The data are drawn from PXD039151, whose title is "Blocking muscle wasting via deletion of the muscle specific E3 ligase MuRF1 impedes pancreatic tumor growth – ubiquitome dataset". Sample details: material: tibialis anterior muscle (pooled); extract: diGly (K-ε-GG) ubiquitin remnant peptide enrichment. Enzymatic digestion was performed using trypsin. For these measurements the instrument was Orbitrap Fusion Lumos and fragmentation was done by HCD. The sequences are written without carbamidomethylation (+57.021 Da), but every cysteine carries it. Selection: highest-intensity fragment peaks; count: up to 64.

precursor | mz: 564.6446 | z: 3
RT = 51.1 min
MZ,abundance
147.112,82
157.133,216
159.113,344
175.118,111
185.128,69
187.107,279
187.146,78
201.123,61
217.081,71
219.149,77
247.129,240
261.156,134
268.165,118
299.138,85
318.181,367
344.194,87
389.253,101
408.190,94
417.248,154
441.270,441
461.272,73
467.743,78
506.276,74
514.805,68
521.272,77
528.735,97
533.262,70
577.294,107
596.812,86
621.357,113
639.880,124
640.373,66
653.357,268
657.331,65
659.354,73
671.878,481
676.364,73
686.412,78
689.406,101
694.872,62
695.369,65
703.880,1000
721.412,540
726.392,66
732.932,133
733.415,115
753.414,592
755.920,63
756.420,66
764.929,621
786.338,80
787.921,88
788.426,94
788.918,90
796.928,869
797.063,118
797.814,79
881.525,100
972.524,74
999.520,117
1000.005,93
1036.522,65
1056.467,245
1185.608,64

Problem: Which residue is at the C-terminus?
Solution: It is lysine (K).

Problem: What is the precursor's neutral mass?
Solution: In daltons, 1690.912, from (m/z − 1.00728) × 3.

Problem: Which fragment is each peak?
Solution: 147.11 y1, 159.11 a2, 187.11 b2, 261.16 y2, 268.17 b3-H2O, 344.19 y3-CH4SO, 408.19 y3, 521.27 y4, 596.81 y10 2+, 621.36 y11-CH4SO 2+, 653.36 y11 2+, 671.88 y12-CH4SO 2+, 694.87 y12-H2O 2+, 695.37 y12-NH3 2+, 703.88 y12 2+, 721.41 y13-CH4SO 2+, 753.41 y13 2+, 764.93 y14-CH4SO 2+, 787.92 y14-H2O 2+, 788.43 y14-H2O 2+ isotope, 796.93 y14 2+, 1036.52 y9

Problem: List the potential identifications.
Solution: VSVTIRPGM(+15.99)TLLM(+15.99)NK (0.99)

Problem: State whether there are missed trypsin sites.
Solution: Missed cleavages: none.

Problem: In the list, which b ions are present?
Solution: b2.